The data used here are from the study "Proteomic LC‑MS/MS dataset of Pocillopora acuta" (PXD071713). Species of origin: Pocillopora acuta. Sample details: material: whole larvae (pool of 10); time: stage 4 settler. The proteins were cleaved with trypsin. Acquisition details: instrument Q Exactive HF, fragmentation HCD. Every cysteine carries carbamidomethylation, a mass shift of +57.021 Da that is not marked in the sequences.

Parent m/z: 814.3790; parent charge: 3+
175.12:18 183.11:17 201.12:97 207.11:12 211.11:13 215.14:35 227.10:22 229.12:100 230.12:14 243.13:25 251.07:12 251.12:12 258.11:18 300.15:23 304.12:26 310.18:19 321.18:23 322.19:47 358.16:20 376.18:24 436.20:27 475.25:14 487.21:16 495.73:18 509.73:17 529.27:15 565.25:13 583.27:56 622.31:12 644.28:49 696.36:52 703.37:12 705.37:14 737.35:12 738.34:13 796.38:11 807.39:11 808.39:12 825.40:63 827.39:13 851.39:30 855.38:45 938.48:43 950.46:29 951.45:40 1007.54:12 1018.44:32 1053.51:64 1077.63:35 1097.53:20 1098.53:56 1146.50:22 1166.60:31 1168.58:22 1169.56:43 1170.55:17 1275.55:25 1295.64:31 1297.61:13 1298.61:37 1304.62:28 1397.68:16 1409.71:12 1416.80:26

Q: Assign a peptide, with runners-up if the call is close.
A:
* FMIHDPNYQELDIEIFDSSK (prob. 0.99)

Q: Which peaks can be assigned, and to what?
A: {"1053.51": "y9", "825.40": "y7", "583.27": "y5", "696.36": "y6", "644.28": "b5", "855.38": "b7", "938.48": "y8", "1018.44": "b8", "1166.60": "y10", "1295.64": "y11", "436.20": "y4", "1275.55": "b10", "376.18": "int(IFD)", "321.18": "y3", "1146.50": "b9", "358.16": "int(ELD)", "509.73": "b8 2+", "529.27": "b4", "827.39": "a7", "565.25": "b9-NH3 2+", "808.39": "parent-H2O 3+", "251.12": "a2", "807.39": "y7-H2O"}

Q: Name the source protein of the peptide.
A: Uncharacterized protein (pdam_00008147, A0A3M6TCG4, Pocillopora damicornis), residues 514 to 533; it is shared, with other genes numbering 1.

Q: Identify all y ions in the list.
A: y3, y4, y5, y6, y7, y8, y9, y10 and y11.

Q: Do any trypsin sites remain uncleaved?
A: Missed sites: 0.

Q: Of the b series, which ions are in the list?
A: b4, b5, b7, b8, b9 and b10.